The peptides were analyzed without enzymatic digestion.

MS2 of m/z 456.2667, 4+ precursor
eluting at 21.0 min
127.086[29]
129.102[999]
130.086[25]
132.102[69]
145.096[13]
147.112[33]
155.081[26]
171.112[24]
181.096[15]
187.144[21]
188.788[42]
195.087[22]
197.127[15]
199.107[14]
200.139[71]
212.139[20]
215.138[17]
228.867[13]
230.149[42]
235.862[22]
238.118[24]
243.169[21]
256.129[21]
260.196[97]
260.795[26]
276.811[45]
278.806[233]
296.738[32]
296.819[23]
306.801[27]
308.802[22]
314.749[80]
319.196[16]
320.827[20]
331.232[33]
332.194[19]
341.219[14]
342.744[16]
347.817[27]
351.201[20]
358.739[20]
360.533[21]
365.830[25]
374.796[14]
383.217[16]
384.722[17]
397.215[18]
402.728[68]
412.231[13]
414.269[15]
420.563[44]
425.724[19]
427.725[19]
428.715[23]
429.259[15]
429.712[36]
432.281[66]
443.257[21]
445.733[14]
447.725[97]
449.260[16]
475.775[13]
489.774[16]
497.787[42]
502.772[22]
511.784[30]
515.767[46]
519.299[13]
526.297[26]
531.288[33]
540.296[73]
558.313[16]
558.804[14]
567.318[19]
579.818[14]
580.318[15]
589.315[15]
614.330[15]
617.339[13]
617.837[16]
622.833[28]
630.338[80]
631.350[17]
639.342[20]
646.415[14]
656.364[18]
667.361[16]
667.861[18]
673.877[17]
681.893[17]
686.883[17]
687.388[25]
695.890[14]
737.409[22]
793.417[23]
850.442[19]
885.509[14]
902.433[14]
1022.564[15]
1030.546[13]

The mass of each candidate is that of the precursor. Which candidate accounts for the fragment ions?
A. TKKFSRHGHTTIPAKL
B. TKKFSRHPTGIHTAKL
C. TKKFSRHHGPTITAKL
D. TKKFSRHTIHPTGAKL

Answer C: TKKFSRHHGPTITAKL.

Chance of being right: 0.99
Explained peaks: 132.10 is y1, 260.20 is y2, 331.23 is y3, 432.28 is y4, 646.42 is y6, 230.15 is b2, 885.51 is b7, 443.26 is b7^2+, 1022.56 is b8, 511.78 is b8^2+, 540.30 is b9^2+, 360.53 is b9^3+, 639.34 is b11^2+, 695.89 is b12^2+, 243.17 is y2-NH3, 414.27 is y4-H2O, 212.14 is b2-H2O, 341.22 is b3-NH3, 171.11 is b3-NH3^2+, 502.77 is b8-H2O^2+, 531.29 is b9-H2O^2+, 579.82 is b10-H2O^2+, 630.34 is b11-H2O^2+, 686.88 is b12-H2O^2+, 737.41 is b13-H2O^2+, 238.12 is int. GPT-H2O, 256.13 is int. GPT, 580.32 is b10-H2O^2+ isotope, 687.39 is b12-H2O^2+ isotope